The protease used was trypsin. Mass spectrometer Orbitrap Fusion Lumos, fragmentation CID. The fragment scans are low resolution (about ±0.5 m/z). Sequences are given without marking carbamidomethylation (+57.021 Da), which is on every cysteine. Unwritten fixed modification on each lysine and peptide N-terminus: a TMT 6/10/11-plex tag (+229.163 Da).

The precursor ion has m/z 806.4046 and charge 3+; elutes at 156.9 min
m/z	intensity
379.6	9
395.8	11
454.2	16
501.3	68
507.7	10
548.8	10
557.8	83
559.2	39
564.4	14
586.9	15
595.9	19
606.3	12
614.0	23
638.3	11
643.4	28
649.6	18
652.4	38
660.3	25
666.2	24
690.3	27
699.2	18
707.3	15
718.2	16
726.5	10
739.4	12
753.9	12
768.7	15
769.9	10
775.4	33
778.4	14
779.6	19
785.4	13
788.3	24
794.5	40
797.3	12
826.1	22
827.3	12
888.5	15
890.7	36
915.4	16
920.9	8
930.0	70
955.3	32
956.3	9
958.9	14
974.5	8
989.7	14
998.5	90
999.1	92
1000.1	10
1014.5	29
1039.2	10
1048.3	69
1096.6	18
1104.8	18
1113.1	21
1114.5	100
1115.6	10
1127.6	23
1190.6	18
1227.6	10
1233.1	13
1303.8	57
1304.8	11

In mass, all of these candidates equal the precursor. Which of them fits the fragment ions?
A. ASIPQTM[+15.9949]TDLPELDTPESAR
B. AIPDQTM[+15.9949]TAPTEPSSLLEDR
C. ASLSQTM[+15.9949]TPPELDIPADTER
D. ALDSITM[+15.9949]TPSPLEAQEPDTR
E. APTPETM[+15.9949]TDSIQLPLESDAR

Candidate A, ASIPQTM[+15.9949]TDLPELDTPESAR. Matches (b and y ions) = 15 for A, 0 for B, 3 for C, 1 for D and 3 for E.

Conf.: 99%
Fragment ions:
* 501.3 = b3
* 557.8 = y10++
* 559.2 = y5
* 643.4 = b10-H2O++ or y6-NH3
* 652.4 = b10++
* 660.3 = y6
* 726.5 = b5
* 775.4 = y7
* 888.5 = y8
* 920.9 = b15-H2O++
* 930.0 = b15++
* 958.9 = y17++
* 974.5 = b7
* 1113.1 = b19-H2O++
* 1114.5 = y10
* 1115.6 = y10 13C
* 1190.6 = b9
* 1227.6 = y11
* 1303.8 = b10
* 1304.8 = b10 13C